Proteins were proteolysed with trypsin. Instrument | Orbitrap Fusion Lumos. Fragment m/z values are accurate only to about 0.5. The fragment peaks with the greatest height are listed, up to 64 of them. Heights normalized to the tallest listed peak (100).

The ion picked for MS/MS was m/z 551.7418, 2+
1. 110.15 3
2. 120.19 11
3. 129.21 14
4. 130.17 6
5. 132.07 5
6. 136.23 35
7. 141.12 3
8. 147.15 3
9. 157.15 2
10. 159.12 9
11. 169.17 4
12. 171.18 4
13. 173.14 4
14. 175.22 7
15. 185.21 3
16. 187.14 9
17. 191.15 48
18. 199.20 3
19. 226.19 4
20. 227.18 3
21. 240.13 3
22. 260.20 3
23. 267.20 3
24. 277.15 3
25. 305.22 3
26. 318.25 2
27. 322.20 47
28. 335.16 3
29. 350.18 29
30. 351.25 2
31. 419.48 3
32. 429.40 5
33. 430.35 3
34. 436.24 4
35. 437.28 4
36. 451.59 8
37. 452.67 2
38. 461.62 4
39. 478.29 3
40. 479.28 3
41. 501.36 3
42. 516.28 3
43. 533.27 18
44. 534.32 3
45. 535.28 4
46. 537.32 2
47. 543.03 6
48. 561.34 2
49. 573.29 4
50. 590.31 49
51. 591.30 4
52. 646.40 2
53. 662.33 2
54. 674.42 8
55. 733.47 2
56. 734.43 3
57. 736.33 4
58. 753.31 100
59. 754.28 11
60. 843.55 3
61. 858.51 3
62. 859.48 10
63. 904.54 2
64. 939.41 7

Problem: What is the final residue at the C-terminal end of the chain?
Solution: It is arginine (R).

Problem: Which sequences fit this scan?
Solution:
  YWYGPTC(+57.02)R	99%

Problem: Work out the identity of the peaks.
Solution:
157.15 y1-H2O
159.12 imm W
175.22 y1
322.20 a2
335.16 y2
350.18 b2
351.25 b2 isotope
436.24 y3
516.28 y4-NH3
533.27 y4
534.32 y4 isotope
573.29 y5-NH3
590.31 y5
591.30 y5 isotope
736.33 y6-NH3
753.31 y6
754.28 y6 isotope
939.41 y7